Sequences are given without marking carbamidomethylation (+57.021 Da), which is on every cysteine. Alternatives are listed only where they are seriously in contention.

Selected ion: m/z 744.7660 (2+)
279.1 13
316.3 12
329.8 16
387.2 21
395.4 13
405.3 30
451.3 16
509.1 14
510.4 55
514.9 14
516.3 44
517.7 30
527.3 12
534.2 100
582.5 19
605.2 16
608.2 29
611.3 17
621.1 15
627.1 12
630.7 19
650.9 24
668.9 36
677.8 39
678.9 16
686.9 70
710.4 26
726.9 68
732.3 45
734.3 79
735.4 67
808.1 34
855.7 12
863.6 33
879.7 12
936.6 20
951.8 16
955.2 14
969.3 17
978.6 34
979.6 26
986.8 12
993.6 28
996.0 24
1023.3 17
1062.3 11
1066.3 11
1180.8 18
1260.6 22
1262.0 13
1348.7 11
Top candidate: EVS[+79.9663]DDEAEEEEK
Assignment confidence: 0.99
Calculated mass: 1487.5189 Da
Mass error: -0.9 ppm
Intensity explained: 27%
Bond coverage: 6 of 11
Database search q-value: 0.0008
Fragment matches:
ion	m/z
y3	405.3
y4	534.2
b5-H2O	608.2
y10++	630.7
y6	734.3
y7	863.6
y8	978.6
y8 13C	979.6
y10	1260.6

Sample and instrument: The sample: organism: Chlamydomonas reinhardtii; material: cells; genotype: tar1-1 mutant; medium: photoautotrophic, nitrogen-deficient, air with 5% CO2. Digest: trypsin. Spectra from LTQ Orbitrap. Fragment tolerance: 0.5 m/z.